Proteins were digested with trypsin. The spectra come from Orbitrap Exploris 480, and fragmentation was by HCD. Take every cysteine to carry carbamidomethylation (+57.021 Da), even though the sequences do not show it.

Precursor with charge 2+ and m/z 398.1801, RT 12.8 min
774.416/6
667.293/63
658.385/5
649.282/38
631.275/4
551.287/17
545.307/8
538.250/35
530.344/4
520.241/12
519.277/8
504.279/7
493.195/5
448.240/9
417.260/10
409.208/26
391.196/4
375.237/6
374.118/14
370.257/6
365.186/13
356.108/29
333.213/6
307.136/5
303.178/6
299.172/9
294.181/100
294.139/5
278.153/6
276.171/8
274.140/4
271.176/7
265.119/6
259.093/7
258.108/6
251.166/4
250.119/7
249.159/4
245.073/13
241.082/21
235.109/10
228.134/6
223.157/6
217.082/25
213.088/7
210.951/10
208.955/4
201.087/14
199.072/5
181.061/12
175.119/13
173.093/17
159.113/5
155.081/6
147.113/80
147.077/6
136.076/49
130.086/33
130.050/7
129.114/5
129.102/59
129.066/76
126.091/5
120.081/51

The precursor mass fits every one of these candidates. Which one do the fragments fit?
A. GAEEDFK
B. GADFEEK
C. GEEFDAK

A. Ion matches (b and y): 7 for A, 3 for B and 1 for C.

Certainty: 99%
Fragment assignments:
120.081	imm. F
129.066	b2
129.102	y1-H2O
130.086	y1-NH3
147.113	y1
173.093	int(AE-CO)
201.087	int(AE)
241.082	int(EE-H2O)
258.108	b3
259.093	int(EE)
276.171	y2-H2O
294.181	y2
356.108	int(EED-H2O)
374.118	int(EED)
391.196	y3-H2O
409.208	y3
520.241	y4-H2O
538.250	y4
649.282	y5-H2O
667.293	y5